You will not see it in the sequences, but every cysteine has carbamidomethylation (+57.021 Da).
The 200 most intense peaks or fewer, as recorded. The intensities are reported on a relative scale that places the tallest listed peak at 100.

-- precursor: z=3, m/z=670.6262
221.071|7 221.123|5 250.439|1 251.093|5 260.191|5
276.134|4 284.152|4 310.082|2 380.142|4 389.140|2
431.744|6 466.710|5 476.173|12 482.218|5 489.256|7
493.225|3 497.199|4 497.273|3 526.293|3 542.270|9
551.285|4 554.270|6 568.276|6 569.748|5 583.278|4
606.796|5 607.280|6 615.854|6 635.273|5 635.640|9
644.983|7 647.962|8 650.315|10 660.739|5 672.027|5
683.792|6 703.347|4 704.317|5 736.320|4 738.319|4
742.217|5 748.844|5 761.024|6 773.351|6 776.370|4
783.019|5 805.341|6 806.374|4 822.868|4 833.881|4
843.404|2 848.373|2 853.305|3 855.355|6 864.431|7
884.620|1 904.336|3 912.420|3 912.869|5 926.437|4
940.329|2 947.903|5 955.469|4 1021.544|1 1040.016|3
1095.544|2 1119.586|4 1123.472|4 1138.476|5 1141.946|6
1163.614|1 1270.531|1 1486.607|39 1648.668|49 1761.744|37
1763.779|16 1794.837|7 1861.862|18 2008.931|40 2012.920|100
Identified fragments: -
Peptide: no confident match
Observed mass: 2008.857 Da

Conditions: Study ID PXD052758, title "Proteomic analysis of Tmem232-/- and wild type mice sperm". The sample was obtained from Mus musculus. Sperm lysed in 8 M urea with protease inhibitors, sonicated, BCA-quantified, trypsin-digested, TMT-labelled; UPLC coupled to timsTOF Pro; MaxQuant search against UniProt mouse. Digestion: trypsin. The measurements were made on timsTOF Pro. Note that fragments of known charge are reported as if singly charged.